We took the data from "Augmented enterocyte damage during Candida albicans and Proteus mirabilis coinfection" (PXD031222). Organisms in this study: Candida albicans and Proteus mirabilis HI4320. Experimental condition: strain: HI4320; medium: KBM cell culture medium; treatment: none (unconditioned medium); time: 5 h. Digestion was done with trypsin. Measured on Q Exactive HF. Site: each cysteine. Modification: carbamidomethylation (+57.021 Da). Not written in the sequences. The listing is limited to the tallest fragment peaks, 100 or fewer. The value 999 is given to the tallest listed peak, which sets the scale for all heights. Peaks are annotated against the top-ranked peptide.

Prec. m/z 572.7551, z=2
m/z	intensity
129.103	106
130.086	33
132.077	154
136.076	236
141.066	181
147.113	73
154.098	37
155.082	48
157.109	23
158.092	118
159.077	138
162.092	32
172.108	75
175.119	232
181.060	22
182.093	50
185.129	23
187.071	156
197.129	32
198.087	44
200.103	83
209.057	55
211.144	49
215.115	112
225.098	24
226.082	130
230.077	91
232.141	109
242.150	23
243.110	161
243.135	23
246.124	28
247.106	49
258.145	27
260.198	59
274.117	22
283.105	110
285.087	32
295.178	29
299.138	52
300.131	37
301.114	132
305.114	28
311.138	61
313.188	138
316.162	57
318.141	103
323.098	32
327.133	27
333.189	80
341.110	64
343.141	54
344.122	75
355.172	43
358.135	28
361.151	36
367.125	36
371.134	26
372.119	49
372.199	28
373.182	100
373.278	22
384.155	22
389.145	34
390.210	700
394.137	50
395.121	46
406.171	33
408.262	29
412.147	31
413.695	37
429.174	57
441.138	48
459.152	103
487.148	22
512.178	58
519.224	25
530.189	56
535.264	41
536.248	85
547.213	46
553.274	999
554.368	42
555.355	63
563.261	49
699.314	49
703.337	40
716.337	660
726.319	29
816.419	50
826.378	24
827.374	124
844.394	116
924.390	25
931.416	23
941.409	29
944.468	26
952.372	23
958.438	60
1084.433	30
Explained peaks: 175.119 [y1]; 232.141 [y2]; 333.189 [y3]; 390.210 [y4]; 553.274 [y5]; 716.337 [y6]; 844.394 [y7]; 958.438 [y8]; 187.071 [b2]; 301.114 [b3]; 429.174 [b4]; 157.109 [y1-18]; 158.092 [y1-17]; 215.115 [y2-17]; 316.162 [y3-17]; 372.199 [y4-18]; 373.182 [y4-17]; 535.264 [y5-18]; 536.248 [y5-17]; 699.314 [y6-17]; 826.378 [y7-18]; 827.374 [y7-17]; 413.695 [y7-18(2+)]; 941.409 [y8-17]; 283.105 [b3-18]; 412.147 [b4-17]; 952.372 [b9-18]; 159.077 [a2]; 230.077 [int. DN]; 243.110 [int. NQ]; 299.138 [int. YY-28]; 327.133 [int. YY]; 358.135 [int. DNQ]; 384.155 [int. YYG]; 406.171 [int. NQY]; 136.076 [Y immonium]
Proposed sequence: ADNQYYGTGR - 0.99
PTMs: none
Calculated monoisotopic mass: 1143.4945 Da
Mass error: +1.0 ppm
Matched intensity: 61%
Bond coverage: 8 of 9
Protein's organism: Proteus mirabilis
Measured neutral mass: 1143.496 Da
Order taken from the database: A1-D2